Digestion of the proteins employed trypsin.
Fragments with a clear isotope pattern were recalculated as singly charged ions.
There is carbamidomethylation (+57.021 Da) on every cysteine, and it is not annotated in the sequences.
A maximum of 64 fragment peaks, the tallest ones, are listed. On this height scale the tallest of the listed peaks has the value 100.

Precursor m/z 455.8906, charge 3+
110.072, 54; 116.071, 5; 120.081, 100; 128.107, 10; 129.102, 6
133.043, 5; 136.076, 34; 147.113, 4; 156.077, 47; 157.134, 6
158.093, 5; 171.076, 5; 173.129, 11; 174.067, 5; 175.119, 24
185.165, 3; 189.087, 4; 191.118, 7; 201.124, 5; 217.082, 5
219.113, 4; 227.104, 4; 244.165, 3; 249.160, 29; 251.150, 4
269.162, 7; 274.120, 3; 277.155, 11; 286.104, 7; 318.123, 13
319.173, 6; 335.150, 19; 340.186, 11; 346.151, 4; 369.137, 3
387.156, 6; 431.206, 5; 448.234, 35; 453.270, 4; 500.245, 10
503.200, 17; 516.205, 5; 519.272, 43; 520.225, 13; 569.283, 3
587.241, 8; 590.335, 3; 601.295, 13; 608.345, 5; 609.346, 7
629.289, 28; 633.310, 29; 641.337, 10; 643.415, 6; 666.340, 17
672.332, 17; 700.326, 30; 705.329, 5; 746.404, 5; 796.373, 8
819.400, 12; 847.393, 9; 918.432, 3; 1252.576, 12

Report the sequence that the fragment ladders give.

Taking the precursor at m/z 455.8906 with its charge of 3+, we get a neutral mass of 1364.650 Da.

Start at 19.018 (water plus a proton) and follow the y series from the C-terminus:
y1 175.119: +156.101 = R
y2 335.150: +160.031 = C(+57.02)
y3 448.234: +113.084 = L/I
y4 519.272: +71.038 = A
y5 666.340: +147.068 = F
y ion 1252.576: +586.236 = an open gap
Remaining mass between the last y ion and MH+: 113.08 = L/I

From the N-terminus, the b series, with one proton (1.007) as its origin:
b ion 500.245: +499.238 = an open gap
b ion 629.289: +129.044 = E
b ion 700.326: +71.037 = A
b ion 847.393: +147.067 = F
b ion 918.432: +71.039 = A
(MH+ - H2O) less the final b ion: 429.21 = an open gap

Across the two ladders, b 500.245 to the complement of y 1252.576: 386.16 = an open gap

These singly charged ions give only part of the sequence: L{386.16}EAFALCR. Any L could be I.

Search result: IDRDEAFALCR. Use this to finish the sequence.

386.16 Da is DRD, whose residues add up to 386.155.
Whole peptide: calculated 1364.651 Da, measured 1364.650.

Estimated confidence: confident
Fragment ions: immonium F = 120.08, y4 = 519.27, y3 = 448.23, b6 = 700.33, b5 = 629.29, y1 = 175.12, y2 = 335.15, a6 = 672.33, y5 = 666.34, y2-NH3 = 318.12, a5 = 601.30, y10 = 1252.58, a7 = 819.40, b4 = 500.25, b7 = 847.39, internal-AF-CO = 191.12, y1-NH3 = 158.09, immonium C(cam) = 133.04, internal-DRDE = 516.21, a2 = 201.12, y3-NH3 = 431.21, internal-AF = 219.11, y9²⁺ = 569.28, internal-LC = 274.12, b8 = 918.43